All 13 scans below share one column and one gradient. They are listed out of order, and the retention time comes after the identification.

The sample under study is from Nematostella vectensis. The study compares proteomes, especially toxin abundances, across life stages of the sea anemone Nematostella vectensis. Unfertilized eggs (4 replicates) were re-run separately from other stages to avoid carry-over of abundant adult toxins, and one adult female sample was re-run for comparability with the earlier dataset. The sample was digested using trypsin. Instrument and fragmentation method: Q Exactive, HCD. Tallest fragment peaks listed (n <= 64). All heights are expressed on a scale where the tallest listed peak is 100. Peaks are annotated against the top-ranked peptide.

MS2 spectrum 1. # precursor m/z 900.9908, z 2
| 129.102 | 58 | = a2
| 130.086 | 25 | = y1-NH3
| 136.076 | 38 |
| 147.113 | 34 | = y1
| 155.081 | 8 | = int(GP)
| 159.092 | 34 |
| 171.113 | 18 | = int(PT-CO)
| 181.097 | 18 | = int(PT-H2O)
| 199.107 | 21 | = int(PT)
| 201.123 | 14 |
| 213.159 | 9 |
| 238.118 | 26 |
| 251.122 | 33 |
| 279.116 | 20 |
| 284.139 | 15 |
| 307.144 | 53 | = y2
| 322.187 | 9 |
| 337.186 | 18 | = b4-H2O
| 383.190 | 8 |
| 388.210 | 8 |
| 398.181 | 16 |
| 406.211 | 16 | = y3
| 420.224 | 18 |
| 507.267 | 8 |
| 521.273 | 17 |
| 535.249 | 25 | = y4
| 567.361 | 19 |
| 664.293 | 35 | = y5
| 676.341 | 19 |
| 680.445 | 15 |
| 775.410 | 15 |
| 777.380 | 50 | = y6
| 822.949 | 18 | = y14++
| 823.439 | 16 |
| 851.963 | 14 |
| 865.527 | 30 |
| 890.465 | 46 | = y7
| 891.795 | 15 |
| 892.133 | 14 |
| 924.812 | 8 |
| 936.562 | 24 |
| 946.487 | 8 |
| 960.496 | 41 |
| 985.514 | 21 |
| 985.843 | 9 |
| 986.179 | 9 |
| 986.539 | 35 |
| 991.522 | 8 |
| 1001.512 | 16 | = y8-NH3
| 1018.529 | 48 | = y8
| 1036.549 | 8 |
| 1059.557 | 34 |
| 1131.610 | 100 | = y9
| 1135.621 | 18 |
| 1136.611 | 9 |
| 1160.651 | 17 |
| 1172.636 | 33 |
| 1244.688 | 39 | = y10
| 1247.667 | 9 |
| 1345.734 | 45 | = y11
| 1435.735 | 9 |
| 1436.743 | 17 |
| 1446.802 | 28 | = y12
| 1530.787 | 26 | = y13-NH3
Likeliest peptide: VGPTTTILQILEEVC(+57.02)K
Probability correct: 99%
Retention time: 145.0 min

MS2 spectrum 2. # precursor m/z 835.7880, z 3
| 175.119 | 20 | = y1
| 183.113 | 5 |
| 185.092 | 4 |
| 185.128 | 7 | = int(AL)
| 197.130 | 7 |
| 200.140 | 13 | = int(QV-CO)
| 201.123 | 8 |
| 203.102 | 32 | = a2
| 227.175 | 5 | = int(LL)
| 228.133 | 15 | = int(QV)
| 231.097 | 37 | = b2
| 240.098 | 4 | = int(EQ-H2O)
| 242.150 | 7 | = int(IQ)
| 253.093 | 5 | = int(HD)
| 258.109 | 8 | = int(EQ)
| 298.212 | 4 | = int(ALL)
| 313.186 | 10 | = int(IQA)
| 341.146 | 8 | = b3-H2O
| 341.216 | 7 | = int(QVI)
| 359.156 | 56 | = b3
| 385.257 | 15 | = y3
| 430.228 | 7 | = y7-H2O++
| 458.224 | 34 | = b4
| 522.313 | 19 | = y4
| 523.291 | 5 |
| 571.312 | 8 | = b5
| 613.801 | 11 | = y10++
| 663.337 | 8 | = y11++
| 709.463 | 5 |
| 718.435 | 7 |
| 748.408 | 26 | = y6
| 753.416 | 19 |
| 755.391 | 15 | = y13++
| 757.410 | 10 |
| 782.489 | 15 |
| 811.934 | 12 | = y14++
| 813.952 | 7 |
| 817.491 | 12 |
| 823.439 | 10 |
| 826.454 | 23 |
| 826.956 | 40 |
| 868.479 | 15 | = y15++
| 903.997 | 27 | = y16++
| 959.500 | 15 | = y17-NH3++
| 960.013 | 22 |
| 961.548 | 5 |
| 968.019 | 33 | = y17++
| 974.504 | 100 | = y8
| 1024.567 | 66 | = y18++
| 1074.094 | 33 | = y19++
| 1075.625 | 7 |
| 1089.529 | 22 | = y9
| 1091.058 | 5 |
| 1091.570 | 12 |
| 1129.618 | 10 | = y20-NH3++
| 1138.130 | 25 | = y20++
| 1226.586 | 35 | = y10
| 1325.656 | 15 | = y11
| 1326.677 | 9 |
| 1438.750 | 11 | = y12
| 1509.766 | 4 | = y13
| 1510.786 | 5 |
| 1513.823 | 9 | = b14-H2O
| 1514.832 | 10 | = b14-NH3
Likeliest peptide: TEQVIQALLALVHDPEPEHPLR
Probability correct: 99%
Retention time: 127.4 min

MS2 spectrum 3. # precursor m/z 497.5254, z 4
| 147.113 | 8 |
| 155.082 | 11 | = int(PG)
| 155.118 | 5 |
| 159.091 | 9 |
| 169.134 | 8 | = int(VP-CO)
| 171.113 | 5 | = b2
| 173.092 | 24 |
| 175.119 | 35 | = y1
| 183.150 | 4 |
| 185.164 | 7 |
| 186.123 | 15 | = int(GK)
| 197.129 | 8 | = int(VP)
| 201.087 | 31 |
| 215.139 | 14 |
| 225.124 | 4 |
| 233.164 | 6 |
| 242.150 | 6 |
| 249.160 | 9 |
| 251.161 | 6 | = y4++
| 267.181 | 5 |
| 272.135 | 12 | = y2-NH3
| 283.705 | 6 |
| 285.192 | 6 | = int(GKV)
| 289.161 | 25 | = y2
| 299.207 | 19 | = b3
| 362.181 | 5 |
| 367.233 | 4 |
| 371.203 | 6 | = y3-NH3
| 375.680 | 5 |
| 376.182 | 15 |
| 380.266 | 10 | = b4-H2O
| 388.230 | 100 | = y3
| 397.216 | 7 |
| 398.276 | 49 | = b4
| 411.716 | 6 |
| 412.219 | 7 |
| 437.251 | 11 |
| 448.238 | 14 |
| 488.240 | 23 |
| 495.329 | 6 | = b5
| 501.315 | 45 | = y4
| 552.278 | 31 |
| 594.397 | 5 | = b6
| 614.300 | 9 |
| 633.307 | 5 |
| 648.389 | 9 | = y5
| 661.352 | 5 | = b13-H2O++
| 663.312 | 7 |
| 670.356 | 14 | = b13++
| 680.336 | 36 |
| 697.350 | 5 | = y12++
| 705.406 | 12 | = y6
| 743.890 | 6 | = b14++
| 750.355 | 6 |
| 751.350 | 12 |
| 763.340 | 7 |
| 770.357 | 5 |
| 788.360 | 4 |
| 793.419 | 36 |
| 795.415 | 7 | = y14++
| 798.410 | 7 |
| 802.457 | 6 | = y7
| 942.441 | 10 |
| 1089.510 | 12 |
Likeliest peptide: LGKVPVSC(+57.02)KDTPGFIVNR
Probability correct: 99%
Retention time: 63.8 min

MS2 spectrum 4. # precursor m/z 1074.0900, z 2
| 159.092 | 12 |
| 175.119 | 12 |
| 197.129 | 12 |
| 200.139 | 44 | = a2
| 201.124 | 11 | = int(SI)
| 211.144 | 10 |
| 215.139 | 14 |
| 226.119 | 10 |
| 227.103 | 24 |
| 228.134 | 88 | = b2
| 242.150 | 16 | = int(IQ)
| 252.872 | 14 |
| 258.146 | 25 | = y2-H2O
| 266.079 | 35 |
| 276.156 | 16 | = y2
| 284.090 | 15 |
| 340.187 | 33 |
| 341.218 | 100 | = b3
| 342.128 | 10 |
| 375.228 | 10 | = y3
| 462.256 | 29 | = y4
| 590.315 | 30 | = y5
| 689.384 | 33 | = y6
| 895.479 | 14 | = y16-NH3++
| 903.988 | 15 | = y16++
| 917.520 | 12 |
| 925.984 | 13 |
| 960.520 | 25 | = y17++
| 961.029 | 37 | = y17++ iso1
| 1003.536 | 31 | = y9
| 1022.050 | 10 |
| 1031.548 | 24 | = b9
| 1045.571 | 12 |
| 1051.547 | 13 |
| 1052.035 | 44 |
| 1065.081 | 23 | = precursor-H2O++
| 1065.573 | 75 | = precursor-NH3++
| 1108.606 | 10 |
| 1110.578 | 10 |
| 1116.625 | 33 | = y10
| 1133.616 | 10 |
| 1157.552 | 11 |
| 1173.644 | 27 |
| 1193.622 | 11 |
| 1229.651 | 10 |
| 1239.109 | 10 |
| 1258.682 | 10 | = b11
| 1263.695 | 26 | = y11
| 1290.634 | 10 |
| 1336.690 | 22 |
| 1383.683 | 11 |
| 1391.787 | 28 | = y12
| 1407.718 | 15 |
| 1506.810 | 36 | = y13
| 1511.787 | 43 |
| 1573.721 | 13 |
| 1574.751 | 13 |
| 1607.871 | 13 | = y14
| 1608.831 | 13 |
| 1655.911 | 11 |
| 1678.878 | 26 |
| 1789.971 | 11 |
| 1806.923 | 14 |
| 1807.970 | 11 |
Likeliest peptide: NLIQATDKFLNSIVQSVEK
Probability correct: 99%
Retention time: 146.3 min

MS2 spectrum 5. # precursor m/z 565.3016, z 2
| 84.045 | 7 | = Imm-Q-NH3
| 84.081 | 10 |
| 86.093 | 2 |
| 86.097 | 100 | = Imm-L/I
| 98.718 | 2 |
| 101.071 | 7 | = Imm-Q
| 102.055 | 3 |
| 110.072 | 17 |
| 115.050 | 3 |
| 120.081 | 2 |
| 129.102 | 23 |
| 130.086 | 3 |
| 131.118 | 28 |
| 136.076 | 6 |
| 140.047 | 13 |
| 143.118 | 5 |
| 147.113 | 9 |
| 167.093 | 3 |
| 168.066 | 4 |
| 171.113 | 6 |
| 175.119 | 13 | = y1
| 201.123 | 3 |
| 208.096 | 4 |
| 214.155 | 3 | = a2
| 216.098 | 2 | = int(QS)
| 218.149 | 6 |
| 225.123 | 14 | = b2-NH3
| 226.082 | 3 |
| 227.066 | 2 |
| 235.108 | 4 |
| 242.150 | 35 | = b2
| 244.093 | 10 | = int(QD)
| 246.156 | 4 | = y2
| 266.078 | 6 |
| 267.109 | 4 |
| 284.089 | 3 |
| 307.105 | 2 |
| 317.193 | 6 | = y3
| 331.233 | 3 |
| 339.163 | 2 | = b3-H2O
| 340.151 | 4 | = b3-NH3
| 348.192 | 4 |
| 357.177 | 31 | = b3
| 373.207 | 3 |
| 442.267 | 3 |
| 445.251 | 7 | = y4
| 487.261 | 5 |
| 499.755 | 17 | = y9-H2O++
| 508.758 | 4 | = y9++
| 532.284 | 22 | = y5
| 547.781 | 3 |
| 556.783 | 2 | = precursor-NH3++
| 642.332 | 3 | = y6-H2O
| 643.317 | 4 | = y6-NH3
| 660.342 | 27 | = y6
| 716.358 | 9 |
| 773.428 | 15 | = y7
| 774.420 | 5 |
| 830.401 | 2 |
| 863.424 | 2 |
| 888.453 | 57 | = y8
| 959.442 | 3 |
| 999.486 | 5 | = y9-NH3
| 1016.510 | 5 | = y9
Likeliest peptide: IQDIQSQAAR
Probability correct: 99%
Retention time: 48.5 min

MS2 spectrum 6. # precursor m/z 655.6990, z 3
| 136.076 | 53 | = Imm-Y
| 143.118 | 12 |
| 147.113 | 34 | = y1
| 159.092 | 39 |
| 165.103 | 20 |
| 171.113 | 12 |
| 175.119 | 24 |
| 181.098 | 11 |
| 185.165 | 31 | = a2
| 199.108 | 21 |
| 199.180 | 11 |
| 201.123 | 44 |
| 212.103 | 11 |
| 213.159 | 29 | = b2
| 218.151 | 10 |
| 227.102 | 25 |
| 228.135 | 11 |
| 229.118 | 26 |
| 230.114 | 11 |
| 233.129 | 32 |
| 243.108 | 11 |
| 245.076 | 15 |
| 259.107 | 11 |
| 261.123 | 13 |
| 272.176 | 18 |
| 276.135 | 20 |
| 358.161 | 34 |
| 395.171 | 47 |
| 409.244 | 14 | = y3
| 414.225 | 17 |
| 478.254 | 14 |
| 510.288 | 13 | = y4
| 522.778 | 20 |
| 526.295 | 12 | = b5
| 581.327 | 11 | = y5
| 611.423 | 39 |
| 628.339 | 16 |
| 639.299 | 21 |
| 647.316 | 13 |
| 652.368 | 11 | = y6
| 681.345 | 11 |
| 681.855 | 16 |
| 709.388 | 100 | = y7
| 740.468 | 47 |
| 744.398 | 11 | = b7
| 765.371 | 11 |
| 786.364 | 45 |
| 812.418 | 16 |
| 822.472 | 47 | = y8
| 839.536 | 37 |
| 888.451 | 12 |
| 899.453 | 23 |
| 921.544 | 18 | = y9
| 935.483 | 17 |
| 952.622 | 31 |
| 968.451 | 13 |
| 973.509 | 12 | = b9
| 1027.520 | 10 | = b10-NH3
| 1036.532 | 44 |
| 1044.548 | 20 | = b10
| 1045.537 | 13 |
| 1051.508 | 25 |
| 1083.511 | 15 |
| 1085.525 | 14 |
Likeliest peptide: VLANQFATQAVLGAATYVK
Probability correct: 99%
Retention time: 113.4 min

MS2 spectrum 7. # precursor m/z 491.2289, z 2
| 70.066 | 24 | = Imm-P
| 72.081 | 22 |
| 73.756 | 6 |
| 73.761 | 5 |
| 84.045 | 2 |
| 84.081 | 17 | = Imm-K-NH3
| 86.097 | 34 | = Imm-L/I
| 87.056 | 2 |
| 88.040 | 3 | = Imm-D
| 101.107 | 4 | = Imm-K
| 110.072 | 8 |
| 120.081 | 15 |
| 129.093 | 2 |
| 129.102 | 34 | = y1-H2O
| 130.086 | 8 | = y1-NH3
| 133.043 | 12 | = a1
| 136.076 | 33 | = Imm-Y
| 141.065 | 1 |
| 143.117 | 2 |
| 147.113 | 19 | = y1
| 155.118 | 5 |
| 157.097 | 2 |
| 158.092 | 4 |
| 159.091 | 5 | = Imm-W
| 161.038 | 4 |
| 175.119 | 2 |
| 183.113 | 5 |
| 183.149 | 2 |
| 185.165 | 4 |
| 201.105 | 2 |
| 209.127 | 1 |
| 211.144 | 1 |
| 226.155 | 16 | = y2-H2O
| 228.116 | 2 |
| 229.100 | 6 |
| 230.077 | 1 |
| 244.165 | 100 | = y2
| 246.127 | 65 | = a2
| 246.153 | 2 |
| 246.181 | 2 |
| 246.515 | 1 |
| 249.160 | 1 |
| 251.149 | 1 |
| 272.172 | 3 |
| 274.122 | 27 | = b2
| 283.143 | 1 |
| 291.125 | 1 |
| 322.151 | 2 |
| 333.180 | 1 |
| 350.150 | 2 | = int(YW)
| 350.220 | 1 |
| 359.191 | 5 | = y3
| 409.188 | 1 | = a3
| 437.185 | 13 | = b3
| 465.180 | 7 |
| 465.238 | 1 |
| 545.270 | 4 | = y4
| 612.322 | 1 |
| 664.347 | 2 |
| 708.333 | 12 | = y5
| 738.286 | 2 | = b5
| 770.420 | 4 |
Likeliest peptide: C(+57.02)LYWDPK
Probability correct: 99%
Retention time: 71.8 min

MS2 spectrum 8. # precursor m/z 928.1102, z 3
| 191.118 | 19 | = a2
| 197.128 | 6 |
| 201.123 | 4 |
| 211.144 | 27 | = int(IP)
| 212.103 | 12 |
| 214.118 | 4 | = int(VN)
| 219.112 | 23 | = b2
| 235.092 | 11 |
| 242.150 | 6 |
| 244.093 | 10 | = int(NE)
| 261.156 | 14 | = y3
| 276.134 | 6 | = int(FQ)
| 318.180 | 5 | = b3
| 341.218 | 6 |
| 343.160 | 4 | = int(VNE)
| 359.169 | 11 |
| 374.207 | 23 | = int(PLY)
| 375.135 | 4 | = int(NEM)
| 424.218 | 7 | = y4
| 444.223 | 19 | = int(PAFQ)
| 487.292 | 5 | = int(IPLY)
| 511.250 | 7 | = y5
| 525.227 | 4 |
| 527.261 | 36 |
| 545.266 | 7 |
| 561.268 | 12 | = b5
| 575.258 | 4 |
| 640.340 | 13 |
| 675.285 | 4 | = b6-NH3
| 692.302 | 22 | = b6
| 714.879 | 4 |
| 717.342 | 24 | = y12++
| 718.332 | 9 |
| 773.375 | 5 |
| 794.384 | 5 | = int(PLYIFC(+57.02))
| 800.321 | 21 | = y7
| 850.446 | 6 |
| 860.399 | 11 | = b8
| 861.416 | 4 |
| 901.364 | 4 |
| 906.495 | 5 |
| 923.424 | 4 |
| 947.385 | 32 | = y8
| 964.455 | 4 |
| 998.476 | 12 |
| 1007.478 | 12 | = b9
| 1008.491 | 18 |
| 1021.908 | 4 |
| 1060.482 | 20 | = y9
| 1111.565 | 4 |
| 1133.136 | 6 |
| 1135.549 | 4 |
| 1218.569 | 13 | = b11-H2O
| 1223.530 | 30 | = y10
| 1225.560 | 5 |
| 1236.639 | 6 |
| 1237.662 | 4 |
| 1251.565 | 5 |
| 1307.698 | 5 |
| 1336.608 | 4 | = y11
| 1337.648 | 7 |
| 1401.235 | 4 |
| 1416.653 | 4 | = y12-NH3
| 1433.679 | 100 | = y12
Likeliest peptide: AFVNEMPAFQTIPLYIFC(+57.02)ESYGGK
Probability correct: 99%
Retention time: 154.6 min

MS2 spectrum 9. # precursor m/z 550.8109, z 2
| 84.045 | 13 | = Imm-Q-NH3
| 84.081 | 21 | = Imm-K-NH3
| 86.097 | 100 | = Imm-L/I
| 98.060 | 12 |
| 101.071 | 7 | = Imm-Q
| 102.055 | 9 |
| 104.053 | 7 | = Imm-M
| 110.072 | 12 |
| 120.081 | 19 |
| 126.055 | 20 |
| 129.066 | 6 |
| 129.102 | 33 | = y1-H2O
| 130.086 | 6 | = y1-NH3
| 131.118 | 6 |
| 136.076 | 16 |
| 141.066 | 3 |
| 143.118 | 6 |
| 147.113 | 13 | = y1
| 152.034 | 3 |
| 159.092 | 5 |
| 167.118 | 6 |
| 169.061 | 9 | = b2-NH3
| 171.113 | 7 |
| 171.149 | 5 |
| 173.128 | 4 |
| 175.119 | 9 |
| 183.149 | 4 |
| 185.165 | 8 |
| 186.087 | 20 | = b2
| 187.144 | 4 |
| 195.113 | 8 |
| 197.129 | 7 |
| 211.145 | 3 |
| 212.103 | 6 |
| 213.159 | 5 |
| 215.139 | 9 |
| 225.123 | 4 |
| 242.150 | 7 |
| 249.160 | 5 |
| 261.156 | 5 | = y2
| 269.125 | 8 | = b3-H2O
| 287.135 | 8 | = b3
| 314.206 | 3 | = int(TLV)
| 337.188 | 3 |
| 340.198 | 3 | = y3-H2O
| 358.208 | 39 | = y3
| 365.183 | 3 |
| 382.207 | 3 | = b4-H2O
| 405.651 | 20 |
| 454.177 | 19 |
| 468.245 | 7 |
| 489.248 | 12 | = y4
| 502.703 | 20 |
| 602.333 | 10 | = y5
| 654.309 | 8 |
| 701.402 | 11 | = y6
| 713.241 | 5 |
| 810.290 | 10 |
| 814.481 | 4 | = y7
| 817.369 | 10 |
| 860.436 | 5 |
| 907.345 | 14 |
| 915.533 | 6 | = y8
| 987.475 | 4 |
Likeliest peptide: GQTLVLMPNK
Probability correct: 99%
Retention time: 68.9 min

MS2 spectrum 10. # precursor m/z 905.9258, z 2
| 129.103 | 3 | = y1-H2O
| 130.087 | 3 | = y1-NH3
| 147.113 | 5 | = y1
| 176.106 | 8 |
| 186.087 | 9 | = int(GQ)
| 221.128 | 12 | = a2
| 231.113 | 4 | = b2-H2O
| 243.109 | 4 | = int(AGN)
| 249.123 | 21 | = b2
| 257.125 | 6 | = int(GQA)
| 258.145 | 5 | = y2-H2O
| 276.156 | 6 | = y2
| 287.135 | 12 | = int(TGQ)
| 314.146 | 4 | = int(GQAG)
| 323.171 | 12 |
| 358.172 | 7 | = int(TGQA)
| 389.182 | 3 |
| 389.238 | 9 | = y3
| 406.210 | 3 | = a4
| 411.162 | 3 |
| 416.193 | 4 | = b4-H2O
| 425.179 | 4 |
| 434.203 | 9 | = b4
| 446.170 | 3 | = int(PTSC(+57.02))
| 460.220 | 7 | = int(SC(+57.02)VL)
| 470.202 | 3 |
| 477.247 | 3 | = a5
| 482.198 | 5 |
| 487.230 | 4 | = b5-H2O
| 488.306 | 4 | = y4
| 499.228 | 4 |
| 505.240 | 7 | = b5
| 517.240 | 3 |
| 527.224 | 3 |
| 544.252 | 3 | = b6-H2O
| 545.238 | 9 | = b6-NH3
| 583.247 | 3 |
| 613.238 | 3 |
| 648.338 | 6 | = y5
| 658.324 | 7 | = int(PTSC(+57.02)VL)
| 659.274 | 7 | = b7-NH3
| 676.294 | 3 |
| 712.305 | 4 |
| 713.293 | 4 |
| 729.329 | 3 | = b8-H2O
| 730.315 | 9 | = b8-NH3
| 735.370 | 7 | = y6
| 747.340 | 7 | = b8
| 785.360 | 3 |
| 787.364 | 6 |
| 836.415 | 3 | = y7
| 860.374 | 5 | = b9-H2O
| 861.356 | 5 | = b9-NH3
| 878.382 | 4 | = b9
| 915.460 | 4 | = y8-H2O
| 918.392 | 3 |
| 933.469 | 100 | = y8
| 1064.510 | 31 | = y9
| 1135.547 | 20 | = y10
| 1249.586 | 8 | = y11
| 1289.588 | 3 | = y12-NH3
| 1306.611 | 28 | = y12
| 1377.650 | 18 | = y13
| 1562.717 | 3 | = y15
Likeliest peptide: FTGQAGNAMPTSC(+57.02)VLEK
Probability correct: 99%
Retention time: 71.0 min

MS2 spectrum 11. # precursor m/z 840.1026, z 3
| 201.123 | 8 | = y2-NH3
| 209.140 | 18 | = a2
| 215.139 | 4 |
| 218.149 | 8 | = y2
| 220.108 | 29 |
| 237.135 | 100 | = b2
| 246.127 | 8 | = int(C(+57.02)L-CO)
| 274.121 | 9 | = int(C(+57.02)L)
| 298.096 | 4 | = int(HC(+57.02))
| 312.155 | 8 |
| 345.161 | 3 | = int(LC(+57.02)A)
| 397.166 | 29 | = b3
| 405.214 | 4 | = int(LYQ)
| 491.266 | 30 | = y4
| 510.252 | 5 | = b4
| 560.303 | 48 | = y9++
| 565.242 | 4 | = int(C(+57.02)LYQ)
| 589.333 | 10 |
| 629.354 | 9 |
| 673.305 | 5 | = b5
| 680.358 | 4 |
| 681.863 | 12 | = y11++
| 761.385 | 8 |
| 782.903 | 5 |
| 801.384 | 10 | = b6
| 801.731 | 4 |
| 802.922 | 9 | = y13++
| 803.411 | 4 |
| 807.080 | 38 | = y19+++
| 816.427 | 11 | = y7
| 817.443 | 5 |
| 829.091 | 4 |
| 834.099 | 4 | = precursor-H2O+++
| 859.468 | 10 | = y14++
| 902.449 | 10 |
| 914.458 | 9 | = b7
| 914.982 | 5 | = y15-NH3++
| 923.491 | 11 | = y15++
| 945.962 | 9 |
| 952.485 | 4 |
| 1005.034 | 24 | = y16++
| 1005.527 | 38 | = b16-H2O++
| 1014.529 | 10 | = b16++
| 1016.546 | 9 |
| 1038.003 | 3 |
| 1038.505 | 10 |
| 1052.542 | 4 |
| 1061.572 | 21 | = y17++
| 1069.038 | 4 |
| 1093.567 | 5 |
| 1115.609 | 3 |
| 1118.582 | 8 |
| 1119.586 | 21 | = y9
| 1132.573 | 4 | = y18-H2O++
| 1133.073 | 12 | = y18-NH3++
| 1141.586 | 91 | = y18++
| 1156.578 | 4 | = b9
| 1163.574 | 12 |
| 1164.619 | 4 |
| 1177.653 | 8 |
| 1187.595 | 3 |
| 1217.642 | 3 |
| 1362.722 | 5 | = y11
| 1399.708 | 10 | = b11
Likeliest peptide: VHC(+57.02)LYQLLEKDFRPLDLC(+57.02)AK
Probability correct: 99%
Retention time: 107.6 min

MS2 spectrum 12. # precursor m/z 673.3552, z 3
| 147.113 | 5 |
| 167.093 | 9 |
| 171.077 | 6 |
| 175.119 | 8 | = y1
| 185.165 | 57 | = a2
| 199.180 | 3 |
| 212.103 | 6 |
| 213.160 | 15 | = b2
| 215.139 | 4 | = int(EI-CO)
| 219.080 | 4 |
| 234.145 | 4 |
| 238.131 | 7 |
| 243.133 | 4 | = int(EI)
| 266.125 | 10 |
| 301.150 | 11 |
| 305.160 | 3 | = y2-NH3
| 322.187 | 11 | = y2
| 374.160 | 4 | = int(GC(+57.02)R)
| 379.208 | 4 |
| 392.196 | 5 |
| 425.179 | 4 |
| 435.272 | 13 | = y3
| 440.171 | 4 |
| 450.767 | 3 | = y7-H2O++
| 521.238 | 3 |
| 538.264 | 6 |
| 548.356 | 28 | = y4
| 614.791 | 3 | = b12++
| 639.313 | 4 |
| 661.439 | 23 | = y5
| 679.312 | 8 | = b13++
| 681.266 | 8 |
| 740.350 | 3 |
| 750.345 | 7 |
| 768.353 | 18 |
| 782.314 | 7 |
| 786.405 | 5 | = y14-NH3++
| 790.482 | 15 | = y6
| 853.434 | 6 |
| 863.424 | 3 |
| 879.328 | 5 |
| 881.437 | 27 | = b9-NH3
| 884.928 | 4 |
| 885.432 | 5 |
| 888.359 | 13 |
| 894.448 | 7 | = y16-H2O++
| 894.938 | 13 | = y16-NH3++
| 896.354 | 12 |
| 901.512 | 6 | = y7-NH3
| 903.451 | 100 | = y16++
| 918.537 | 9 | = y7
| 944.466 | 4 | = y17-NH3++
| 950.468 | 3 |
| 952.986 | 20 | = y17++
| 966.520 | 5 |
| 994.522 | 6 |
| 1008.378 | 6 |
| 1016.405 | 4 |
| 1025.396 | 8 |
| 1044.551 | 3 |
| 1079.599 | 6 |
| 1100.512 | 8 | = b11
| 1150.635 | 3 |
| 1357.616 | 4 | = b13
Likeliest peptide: LVGC(+57.02)RPTGGSDQEILLFR
Probability correct: 99%
Retention time: 84.6 min

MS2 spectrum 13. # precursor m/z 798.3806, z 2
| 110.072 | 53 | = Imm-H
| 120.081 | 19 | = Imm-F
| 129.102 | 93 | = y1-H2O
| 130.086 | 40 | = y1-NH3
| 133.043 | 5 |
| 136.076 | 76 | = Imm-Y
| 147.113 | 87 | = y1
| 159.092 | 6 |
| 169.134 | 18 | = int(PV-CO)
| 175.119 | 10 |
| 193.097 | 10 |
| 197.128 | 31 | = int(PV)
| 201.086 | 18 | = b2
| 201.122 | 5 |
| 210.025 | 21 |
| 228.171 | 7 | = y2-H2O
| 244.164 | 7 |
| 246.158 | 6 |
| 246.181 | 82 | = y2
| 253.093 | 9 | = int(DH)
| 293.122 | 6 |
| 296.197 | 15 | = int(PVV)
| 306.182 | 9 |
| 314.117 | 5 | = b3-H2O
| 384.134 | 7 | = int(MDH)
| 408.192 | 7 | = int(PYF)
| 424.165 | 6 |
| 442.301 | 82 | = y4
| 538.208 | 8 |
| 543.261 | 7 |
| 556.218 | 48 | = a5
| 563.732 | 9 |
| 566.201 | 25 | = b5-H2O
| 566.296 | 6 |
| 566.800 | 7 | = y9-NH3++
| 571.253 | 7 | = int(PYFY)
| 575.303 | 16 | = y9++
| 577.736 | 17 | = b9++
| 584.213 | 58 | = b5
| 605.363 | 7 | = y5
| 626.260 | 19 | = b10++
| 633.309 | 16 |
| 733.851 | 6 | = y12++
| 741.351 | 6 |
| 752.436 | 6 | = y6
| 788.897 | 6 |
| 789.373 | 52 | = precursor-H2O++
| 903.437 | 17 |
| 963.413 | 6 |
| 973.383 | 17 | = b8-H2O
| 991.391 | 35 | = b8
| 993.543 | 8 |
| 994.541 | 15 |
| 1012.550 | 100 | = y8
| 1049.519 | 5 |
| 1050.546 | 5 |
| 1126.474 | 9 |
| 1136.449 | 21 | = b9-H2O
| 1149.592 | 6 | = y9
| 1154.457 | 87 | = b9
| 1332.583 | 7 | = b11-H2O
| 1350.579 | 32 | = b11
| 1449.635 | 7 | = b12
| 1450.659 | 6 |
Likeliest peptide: EAMDHPYFYPVVK
Probability correct: 99%
Retention time: 79.8 min